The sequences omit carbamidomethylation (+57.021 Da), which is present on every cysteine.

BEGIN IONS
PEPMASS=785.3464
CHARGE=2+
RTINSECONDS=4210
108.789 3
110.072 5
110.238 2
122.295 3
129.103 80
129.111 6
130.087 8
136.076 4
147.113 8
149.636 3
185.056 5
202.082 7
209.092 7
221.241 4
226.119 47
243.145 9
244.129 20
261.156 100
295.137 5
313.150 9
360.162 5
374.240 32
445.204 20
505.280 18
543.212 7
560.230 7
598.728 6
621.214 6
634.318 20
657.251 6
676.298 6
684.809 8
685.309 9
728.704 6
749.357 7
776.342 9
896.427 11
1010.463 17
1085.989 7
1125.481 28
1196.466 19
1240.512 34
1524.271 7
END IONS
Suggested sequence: SNKDDNFDEMINK
Estimated confidence: high, 99%
Modified residues: none | Mass error: +0.4 ppm | Bonds covered: 11 of 12 | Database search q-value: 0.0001 | Neutral mass: 1568.678 Da | Order not fixed by the main ion series: S1-N2
Peak annotations: 129.103 = y1-H2O, 130.087 = y1-NH3, 147.113 = y1, 185.056 = b2-NH3, 202.082 = b2, 243.145 = y2-H2O, 244.129 = y2-NH3, 261.156 = y2, 313.150 = b3-NH3, 374.240 = y3, 445.204 = b4, 505.280 = y4, 543.212 = b5-NH3, 560.230 = b5, 598.728 = b10 2+, 634.318 = y5, 657.251 = b6-NH3, 676.298 = y11-NH3 2+, 684.809 = y11 2+, 685.309 = y11 2+ isotope, 749.357 = y6, 776.342 = parent-H2O 2+, 896.427 = y7, 1010.463 = y8, 1125.481 = y9, 1196.466 = b10, 1240.512 = y10

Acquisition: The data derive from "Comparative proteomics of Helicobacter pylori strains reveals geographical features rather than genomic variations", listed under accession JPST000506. Bacterial cell lysates digested with trypsin, with phosphopeptide analysis; LC-MS/MS on Q Exactive and TripleTOF 5600 instruments. The digesting enzyme was trypsin.